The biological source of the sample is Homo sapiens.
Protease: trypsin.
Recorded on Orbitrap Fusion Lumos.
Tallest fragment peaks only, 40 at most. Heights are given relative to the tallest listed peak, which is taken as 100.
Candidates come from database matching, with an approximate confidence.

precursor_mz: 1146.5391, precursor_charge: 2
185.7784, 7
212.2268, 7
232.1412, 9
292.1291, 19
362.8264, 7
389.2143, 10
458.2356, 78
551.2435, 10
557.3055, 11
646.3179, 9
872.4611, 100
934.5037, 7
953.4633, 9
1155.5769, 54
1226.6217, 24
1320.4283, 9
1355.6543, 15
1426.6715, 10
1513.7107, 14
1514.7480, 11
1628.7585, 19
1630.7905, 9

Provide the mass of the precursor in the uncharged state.
With 1.00728 as the proton mass, (m/z − 1.00728) × 2 = 2291.064 Da.

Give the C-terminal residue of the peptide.
R = arginine.

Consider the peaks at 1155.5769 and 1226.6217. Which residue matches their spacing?
A difference of 71.0448 is observed; it matches alanine (A), residue mass 71.0371.

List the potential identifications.
SAYQTIDSAEAPADPFAVPEGR
Certainty: 99%
Not ruled out: none

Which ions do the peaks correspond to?
232.14 (y2), 458.24 (y4), 557.31 (y5), 872.46 (y8), 1155.58 (y11), 1226.62 (y12), 1355.65 (y13), 1426.67 (y14), 1513.71 (y15), 1628.76 (y16), 551.24 (b5), 646.32 (b6-18), 292.13 (internal-YQ)

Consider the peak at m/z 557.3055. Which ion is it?
You are looking at y5 at m/z 557.3055, which corresponds to the last 5 residues (VPEGR), charge 1+.

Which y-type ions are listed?
y2, y4, y5, y8, y11, y12, y13, y14, y15 and y16.